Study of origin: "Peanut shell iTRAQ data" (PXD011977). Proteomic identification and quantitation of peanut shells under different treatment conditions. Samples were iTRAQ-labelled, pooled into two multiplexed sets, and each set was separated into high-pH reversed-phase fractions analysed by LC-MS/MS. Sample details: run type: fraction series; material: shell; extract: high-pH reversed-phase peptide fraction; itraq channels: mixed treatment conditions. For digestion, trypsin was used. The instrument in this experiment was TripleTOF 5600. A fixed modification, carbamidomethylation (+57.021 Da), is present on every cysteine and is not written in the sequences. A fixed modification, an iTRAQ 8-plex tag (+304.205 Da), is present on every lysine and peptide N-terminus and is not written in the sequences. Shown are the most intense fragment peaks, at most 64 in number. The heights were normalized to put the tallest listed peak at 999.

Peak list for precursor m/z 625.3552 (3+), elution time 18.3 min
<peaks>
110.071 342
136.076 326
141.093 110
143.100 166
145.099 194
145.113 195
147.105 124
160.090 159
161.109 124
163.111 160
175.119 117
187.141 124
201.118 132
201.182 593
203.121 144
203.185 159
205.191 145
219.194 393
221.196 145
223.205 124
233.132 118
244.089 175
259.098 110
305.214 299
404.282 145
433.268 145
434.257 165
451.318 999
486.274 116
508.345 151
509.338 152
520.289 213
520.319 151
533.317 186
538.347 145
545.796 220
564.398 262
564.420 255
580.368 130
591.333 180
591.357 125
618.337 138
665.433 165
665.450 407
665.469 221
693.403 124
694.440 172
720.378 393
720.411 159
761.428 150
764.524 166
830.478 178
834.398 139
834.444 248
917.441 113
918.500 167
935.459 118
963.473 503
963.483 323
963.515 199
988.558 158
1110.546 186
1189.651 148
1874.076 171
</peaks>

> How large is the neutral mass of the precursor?
1873.044 Da; that is (m/z − 1.00728) times 3.

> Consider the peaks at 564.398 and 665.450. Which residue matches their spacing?
The residue mass of threonine (T) is 101.048, which matches the gap of 101.052.

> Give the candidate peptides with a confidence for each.
TNAENEFVTIK [99%]

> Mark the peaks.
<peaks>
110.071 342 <?>
136.076 326 <?>
141.093 110 <?>
143.100 166 <?>
145.099 194 <?>
145.113 195 <?>
147.105 124 <?>
160.090 159 <?>
161.109 124 <?>
163.111 160 <?>
175.119 117 <?>
187.141 124 <?>
201.118 132 <?>
201.182 593 <?>
203.121 144 <?>
203.185 159 <?>
205.191 145 <?>
219.194 393 <?>
221.196 145 <?>
223.205 124 <?>
233.132 118 <?>
244.089 175 <?>
259.098 110 <?>
305.214 299 <cleaved tag>
404.282 145 <?>
433.268 145 <?>
434.257 165 <?>
451.318 999 <y1+>
486.274 116 <?>
508.345 151 <?>
509.338 152 <?>
520.289 213 <?>
520.319 151 <?>
533.317 186 <?>
538.347 145 <?>
545.796 220 <?>
564.398 262 <y2+>
564.420 255 <?>
580.368 130 <?>
591.333 180 <b3+>
591.357 125 <?>
618.337 138 <?>
665.433 165 <?>
665.450 407 <y3+>
665.469 221 <?>
693.403 124 <?>
694.440 172 <?>
720.378 393 <b4+>
720.411 159 <?>
761.428 150 <?>
764.524 166 <y4+>
830.478 178 <?>
834.398 139 <?>
834.444 248 <?>
917.441 113 <?>
918.500 167 <?>
935.459 118 <?>
963.473 503 <b6+>
963.483 323 <?>
963.515 199 <?>
988.558 158 <?>
1110.546 186 <b7+>
1189.651 148 <?>
1874.076 171 <?>
</peaks>